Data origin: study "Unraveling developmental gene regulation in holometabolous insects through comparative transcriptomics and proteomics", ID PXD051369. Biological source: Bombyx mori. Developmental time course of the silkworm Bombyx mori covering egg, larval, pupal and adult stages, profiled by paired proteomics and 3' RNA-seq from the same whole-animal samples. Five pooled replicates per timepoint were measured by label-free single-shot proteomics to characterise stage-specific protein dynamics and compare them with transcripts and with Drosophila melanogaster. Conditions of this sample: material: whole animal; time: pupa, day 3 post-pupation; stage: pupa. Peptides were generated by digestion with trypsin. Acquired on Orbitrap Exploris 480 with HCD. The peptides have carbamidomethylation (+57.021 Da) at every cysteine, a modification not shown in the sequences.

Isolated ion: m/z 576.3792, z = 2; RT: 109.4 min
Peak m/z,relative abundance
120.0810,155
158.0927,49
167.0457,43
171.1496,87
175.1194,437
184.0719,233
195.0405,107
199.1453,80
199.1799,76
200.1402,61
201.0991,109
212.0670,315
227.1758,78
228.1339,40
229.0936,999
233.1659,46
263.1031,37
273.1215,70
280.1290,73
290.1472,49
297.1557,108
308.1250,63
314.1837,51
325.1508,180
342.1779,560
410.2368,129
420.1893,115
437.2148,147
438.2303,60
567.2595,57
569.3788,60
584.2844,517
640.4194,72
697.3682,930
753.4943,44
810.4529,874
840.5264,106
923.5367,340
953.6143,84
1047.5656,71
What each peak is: y1 +R = 175.1194; y5 = 569.3788; y6 +A = 640.4194; y7 +L = 753.4943; y8 +S = 840.5264; y9 +I = 953.6143; b2 +VV = 199.1453; y1-17 = 158.0927; a2 = 171.1496
Ranked matches: {"VVISLAPLLAR": 0.90}
PTMs: none
Calculated monoisotopic mass: 1150.7438 Da
Precursor mass error: +0.1 ppm
Matched intensity: 13%
Bonds covered: 6 of 10
Measured neutral mass: 1150.744 Da
Order not shown by the fragments: P7-A10